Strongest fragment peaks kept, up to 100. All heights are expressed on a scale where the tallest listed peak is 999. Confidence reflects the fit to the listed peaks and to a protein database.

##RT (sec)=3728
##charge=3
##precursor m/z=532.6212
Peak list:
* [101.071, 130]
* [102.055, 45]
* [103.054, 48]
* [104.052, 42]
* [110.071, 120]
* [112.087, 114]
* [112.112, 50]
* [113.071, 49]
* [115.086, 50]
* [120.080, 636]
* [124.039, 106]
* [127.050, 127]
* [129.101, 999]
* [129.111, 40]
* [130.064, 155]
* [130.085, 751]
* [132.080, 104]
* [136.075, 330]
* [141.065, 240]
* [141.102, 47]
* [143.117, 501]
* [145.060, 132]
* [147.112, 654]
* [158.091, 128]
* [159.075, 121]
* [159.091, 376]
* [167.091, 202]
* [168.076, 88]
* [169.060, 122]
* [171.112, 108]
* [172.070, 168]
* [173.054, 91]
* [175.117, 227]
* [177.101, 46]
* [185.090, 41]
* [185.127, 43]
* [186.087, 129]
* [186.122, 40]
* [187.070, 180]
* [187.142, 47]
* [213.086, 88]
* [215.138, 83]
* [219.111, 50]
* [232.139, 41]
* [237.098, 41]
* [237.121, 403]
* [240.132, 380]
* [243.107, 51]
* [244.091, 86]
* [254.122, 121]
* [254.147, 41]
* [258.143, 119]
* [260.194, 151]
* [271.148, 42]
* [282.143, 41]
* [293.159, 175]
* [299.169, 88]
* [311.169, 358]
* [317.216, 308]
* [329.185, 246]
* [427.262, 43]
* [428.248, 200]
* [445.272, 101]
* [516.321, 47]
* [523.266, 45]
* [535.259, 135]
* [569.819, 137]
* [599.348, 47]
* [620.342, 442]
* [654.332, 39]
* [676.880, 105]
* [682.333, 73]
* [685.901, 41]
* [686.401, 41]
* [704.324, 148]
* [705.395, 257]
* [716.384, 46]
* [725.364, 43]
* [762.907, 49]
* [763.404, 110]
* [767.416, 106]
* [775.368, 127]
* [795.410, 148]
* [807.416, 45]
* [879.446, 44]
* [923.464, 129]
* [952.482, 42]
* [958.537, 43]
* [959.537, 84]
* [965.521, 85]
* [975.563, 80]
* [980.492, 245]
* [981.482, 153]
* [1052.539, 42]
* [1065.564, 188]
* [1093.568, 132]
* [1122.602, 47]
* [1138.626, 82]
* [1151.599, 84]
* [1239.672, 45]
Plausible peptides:
* AN(deam)GITYNRFIQGLK 0.98
Modified residues: deamidation on N2
Share of listed intensity explained: 44%
Protein match: Large ribosomal subunit protein bL20 (rplT, O88058)
Protein's organism: Streptomyces coelicolor
Precursor neutral mass: 1594.842 Da
Marked peaks: 147.112 (y1), 260.194 (y2), 317.216 (y3), 445.272 (y4), 975.563 (y8), 1138.626 (y9), 569.819 (y9²⁺), 1239.672 (y10), 620.342 (y10²⁺), 676.880 (y11²⁺), 705.395 (y12²⁺), 762.907 (y13²⁺), 187.070 (b2), 244.091 (b3), 725.364 (b13²⁺), 129.101 (y1-H2O), 130.085 (y1-NH3), 427.262 (y4-H2O), 428.248 (y4-NH3), 958.537 (y8-NH3), 169.060 (b2-H2O), 159.075 (a2), 299.169 (int. IQG), 535.259 (int. TYNR), 101.071 (Imm-Q), 112.087 (Imm-R-NH3), 120.080 (Imm-F), 129.111 (Imm-R), 136.075 (Imm-Y)

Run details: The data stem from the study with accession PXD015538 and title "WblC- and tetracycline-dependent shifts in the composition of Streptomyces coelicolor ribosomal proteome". The sample comes from Streptomyces coelicolor A3(2). The study tests whether the antibiotic-responsive transcription factor WblC (WhiB7) changes the protein composition of ribosomes during tetracycline stress in Streptomyces coelicolor. 70S ribosome fractions from untreated wild type, tetracycline-treated wild type and tetracycline-treated ΔwblC cells were compared by label-free quantitative proteomics. YEME cultures treated with 0.25 µg/ml tetracycline for 2 h; 70S ribosomes purified by sucrose gradient, urea denatured, reduced, alkylated, trypsin digested, C18 cleaned; nanoLC C18 100 min gradient, Q Exactive HCD, label-free quantification in MaxQuant. Recorded for this sample: strain: A3(2); material: 70S ribosome fraction; genotype: wblC deletion mutant; treatment: tetracycline; dose: 0.25 µg/ml; time: 2 h. Proteins were digested with trypsin. Instrument and fragmentation method: Q Exactive, HCD.